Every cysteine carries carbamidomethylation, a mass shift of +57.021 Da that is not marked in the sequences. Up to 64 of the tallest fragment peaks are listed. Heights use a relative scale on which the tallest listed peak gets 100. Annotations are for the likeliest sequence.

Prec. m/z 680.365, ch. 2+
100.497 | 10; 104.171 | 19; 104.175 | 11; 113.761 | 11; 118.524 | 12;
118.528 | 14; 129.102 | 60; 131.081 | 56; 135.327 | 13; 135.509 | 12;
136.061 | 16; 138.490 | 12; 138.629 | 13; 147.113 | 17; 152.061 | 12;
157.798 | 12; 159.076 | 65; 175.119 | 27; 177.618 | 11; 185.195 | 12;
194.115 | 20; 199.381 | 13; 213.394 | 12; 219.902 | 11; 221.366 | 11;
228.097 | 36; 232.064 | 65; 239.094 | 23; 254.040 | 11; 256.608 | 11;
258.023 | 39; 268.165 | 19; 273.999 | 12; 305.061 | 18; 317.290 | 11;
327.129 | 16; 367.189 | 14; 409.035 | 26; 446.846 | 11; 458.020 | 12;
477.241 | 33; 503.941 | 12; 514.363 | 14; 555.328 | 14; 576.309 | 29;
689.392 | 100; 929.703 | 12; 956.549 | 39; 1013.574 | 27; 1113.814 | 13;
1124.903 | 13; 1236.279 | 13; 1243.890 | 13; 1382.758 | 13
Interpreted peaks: 175.119 is y1; 477.241 is y4; 576.309 is y5; 689.392 is y6; 956.549 is y9; 1013.574 is y10; 159.076 is b2; 228.097 is b3-18; 131.081 is a2; 268.165 is PGI internal
Call: SASTGPGIIVSTNR - very high
Modified residues: none
Theoretical neutral mass: 1358.7154 Da
Matched intensity: 37%
Bonds covered: 7 of 13
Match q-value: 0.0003
Source protein: Synapse defective 1, Rho GTPase, homolog 2 (C. elegans) (Syde2, E9PUP1)
Neutral mass: 1358.715 Da
Order not fixed by the main ion series: S1-A2, S3-T4, P6-I8, S11-N13

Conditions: The biological source of the sample is Mus musculus. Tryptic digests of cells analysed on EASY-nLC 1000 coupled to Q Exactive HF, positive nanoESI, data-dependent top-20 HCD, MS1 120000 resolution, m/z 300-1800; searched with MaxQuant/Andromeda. Proteins were subjected to digestion with trypsin. The spectra were recorded on Q Exactive HF. The peak lists were processed by MaxQuant, which moves fragments of known charge to their 1+ m/z.